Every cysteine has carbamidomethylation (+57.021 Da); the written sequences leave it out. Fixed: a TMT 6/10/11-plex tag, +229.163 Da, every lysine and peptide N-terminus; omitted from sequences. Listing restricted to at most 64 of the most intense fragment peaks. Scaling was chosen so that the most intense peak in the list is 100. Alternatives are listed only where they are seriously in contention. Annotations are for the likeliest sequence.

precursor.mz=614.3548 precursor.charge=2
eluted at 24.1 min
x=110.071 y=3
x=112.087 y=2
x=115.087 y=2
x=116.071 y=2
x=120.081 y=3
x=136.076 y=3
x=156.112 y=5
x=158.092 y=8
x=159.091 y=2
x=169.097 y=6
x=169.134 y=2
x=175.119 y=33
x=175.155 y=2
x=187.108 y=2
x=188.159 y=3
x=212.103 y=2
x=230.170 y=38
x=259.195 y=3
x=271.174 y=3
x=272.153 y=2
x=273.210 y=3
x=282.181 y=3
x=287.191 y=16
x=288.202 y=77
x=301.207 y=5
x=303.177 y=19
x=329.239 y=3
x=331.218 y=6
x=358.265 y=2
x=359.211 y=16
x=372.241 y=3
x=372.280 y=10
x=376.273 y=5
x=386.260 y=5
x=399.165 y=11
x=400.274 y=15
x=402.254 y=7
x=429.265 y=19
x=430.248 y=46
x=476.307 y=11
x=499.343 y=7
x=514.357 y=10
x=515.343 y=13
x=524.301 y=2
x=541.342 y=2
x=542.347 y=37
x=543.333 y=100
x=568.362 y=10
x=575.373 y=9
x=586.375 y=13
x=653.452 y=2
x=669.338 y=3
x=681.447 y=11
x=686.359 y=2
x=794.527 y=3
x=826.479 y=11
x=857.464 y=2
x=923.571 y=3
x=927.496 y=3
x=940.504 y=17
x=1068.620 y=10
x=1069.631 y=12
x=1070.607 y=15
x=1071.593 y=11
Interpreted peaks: 112.087 -> imm(R-NH3); 158.092 -> y(1)-NH3; 159.091 -> imm(W); 175.119 -> y(1); 230.170 -> intact tag; 271.174 -> y(2)-NH3; 273.210 -> a(1); 288.202 -> y(2); 301.207 -> b(1); 372.241 -> b(2); 399.165 -> internal PWD; 429.265 -> b(3); 542.347 -> b(4); 669.338 -> y(5)-NH3; 686.359 -> y(5); 927.496 -> y(8); 940.504 -> b(7)
Best candidate: AAGIPWDLR (prob. 99%)
Modified residues: only the fixed ones | Chemical formula: C54[13C]4H91N14[15N]O14 | Precursor mass error: -2.0 ppm | Explained intensity: 37% | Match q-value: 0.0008 | Organism: Qipengyuania flava | Precursor neutral mass: 1226.695 Da | Order not fixed by the main ion series: P5-D7

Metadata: Material from Qipengyuania flava was analysed. Conditions of this sample: strain: 21-3; genome: CP032228; material: cells; genotype: wild type; medium: 2216E marine broth in artificial seawater. Peptides were produced with trypsin as the protease. The instrument in this experiment was Q Exactive Plus; ions were fragmented by HCD.